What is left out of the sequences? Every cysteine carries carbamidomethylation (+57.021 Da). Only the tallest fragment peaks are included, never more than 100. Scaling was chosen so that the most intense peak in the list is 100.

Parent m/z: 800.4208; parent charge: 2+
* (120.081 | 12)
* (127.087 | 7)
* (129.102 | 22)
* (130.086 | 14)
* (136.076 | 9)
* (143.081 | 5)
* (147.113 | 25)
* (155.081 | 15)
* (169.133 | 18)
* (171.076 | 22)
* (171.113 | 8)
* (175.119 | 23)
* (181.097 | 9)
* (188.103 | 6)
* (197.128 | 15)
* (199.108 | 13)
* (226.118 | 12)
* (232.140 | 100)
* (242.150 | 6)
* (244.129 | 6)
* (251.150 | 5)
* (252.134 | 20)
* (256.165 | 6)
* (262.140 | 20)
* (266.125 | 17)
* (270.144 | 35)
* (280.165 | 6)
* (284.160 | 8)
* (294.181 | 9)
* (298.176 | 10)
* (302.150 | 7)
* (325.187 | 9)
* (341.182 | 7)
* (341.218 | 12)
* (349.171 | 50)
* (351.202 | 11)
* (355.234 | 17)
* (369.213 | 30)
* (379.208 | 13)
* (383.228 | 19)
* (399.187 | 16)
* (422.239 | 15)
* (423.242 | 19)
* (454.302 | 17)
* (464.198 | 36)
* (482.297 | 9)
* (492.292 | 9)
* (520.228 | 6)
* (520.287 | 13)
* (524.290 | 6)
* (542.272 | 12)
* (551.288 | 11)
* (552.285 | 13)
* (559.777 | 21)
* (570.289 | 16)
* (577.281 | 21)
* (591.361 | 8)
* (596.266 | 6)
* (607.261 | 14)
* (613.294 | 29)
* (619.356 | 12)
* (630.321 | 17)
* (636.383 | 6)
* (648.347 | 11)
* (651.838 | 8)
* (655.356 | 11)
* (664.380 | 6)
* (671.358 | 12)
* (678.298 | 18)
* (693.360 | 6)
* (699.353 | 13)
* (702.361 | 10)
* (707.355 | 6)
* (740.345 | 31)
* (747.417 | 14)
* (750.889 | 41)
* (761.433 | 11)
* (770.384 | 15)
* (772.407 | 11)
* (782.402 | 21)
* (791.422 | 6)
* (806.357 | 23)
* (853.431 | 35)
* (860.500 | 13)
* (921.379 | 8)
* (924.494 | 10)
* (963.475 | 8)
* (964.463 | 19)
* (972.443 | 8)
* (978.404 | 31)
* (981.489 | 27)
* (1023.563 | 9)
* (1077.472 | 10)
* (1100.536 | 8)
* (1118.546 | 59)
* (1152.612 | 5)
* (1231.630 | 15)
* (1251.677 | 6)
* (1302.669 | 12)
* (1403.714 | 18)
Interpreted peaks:
* 147.113 = y_1
* 262.140 = y_2
* 349.171 = y_3
* 464.198 = y_4
* 577.281 = y_5
* 740.345 = y_6
* 853.431 = y_7
* 981.489 = y_8
* 1118.546 = y_9
* 559.777 = y_9²⁺
* 1231.630 = y_10
* 1302.669 = y_11
* 651.838 = y_11²⁺
* 1403.714 = y_12
* 702.361 = y_12²⁺
* 750.889 = y_13²⁺
* 197.128 = b_2
* 298.176 = b_3
* 369.213 = b_4
* 482.297 = b_5
* 619.356 = b_6
* 747.417 = b_7
* 860.500 = b_8
* 1023.563 = b_9
* 1251.677 = b_11
* 129.102 = y_1-H2O
* 130.086 = y_1-NH3
* 244.129 = y_2-H2O
* 963.475 = y_8-H2O
* 964.463 = y_8-NH3
* 1100.536 = y_9-H2O
* 693.360 = y_12-H2O²⁺
* 280.165 = b_3-H2O
* 351.202 = b_4-H2O
* 422.239 = b_8-NH3²⁺
* 169.133 = a_2
* 341.218 = a_4
* 454.302 = a_5
* 591.361 = a_6
* 791.422 = prec-H2O²⁺
* 171.113 = int(PT-CO)
* 181.097 = int(PT-H2O)
* 199.108 = int(PT)
* 242.150 = int(QL)
* 251.150 = int(IH)
* 252.134 = int(PTA-H2O)
* 266.125 = int(HQ)
* 270.144 = int(PTA)
* 379.208 = int(IHQ)
* 383.228 = int(PTAI)
* 492.292 = int(IHQL)
* 520.287 = int(PTAIH)
* 542.272 = int(HQLY)
* 648.347 = int(PTAIHQ)
* 136.076 = imm. Y
Leading candidate: VPTAIHQLYLDSN[+0.9840]K
Reliability: firm, 99%
Elemental formula: C72H114N18O23
Calculated monoisotopic mass: 1598.8304 Da
Precursor error: -2.1 ppm
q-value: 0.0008
Organism: Homo sapiens
Measured neutral mass: 1598.827 Da
Residues the ladder does not order: none

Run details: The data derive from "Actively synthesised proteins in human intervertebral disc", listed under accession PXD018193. Taxonomy: Homo sapiens. Sample conditions: material: annulus fibrosus; treatment: ex vivo explant culture with heavy arginine and lysine in hypoxia (1% oxygen); time: 7 days; medium: arginine- and lysine-free alpha-MEM with 10% dialysed FBS, Arg6 and Lys4. The peptides result from digestion with trypsin. Instrument: Orbitrap Fusion Lumos; fragmentation: HCD.